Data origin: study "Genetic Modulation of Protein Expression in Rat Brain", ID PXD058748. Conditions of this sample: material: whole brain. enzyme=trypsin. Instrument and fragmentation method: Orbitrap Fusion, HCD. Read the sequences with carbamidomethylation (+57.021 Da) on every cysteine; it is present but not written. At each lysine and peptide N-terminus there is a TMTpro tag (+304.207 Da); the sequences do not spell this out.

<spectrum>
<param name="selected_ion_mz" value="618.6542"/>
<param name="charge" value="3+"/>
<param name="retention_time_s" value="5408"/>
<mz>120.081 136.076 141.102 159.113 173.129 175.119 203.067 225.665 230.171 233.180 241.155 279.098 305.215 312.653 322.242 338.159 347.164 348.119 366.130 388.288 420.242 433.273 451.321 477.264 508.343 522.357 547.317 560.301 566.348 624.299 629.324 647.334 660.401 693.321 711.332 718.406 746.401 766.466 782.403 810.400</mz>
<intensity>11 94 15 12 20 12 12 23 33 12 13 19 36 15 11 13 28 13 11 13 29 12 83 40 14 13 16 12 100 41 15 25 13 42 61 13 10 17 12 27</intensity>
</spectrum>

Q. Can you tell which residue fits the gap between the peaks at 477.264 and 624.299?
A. The two peaks differ by 147.035; this matches methionine (M) with oxidation, residue mass 147.035.

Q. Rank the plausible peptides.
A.
- DGM(ox)SVYDSLDK 0.99

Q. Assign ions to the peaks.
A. y1 = 451.321, y2 = 566.348, y4 = 766.466, b1 = 420.242, b2 = 477.264, b3 = 624.299, b4 = 711.332, b5 = 810.400, b3-CH4SO = 560.301, b4-CH4SO = 647.334, b4-H2O = 693.321, b5-CH4SO = 746.401, a5 = 782.403, int(DS) = 203.067, int(YD) = 279.098, int(YDS-H2O) = 348.119, int(YDS) = 366.130, Imm-Y = 136.076, intact tag = 305.215

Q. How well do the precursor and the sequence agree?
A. Compared with the calculated m/z (618.6531), the error amounts to +1.8 ppm.

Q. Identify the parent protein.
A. Serine/threonine-protein kinase A-Raf (Araf, P14056), residues 37 to 47.

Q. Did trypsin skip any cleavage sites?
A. There are none.